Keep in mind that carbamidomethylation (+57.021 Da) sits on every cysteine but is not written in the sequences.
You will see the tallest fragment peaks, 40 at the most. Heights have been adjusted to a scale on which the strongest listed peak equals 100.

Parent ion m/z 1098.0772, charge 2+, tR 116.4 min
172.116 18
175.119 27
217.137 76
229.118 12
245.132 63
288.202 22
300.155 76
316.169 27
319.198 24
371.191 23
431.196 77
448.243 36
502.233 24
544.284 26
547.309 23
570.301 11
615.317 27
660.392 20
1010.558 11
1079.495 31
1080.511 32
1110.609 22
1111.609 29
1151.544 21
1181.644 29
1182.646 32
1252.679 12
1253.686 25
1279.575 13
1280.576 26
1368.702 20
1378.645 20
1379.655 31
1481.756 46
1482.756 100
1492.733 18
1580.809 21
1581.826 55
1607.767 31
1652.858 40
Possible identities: {"MLADLAVNDAATFTTLVETAK": "90%"}
Elemental formula: C96H159N23O33S; Precursor error: +9.4 ppm; Bonds covered: 13 of 20; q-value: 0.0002; Residues the ladder does not order: M1-L2, N8-D9, T12-T15, T19-K21
Annotation: 217.137 a2, 229.118 DL internal, 245.132 b2, 300.155 LAD internal, 316.169 b3, 319.198 y3, 371.191 ADLA internal, 431.196 b4, 448.243 y4, 544.284 b5, 547.309 y5, 615.317 b6, 660.392 y6, 1110.609 y10, 1111.609 y10 isotope, 1181.644 y11, 1182.646 y11 isotope, 1252.679 y12, 1481.756 y14, 1580.809 y15

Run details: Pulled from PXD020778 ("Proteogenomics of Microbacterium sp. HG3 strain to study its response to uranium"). Source species: Microbacterium sp. Sample details: strain: HG3. The digestion used trypsin. Recorded on Q Exactive HF.